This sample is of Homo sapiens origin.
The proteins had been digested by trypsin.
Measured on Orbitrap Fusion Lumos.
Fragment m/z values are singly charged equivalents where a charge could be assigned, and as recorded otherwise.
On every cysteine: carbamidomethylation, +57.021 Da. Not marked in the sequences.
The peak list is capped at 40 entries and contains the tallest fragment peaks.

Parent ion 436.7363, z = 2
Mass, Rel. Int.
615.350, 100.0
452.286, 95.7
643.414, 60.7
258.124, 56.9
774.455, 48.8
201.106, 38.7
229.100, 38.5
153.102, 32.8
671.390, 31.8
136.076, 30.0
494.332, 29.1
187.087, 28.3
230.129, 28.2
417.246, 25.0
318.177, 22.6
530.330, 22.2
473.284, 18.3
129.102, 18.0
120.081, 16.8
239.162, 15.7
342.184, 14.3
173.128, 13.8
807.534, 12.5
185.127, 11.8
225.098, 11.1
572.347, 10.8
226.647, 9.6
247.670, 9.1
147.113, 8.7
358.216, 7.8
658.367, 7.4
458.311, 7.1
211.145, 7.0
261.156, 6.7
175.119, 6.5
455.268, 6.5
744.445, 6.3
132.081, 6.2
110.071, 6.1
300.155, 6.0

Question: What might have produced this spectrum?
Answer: AWYPLGR(+10.01) (confidence 0.90)

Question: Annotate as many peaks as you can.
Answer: imm. Y = 136.076; y1 = 185.127; y4++ = 226.647; a2 = 230.129; b2 = 258.124; y4 = 452.286; y5 = 615.350